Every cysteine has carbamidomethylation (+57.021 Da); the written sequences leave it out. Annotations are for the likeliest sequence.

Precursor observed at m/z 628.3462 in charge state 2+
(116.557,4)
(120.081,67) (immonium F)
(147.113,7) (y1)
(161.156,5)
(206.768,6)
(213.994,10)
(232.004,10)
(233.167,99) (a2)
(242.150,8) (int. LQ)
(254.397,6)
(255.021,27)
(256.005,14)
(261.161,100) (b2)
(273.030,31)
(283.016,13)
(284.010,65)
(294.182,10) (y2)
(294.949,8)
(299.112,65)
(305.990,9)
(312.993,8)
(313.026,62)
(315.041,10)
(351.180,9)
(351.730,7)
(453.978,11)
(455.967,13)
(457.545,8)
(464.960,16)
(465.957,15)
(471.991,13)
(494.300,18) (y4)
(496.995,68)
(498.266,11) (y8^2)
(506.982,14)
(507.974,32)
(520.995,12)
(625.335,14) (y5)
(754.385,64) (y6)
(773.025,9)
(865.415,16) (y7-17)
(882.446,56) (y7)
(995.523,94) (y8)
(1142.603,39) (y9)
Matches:
1. IFLQEMSLFK [99%]
Mods: none
Theoretical neutral mass: 1254.6682 Da
Matched intensity: 51%
Protein: Reticulophagy regulator 1 (RETREG1, Q9H6L5)
Residues: 180-189
Order not fixed by the main ion series: S7-L8

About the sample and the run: The origin of the sample is Homo sapiens. Fragmented by HCD.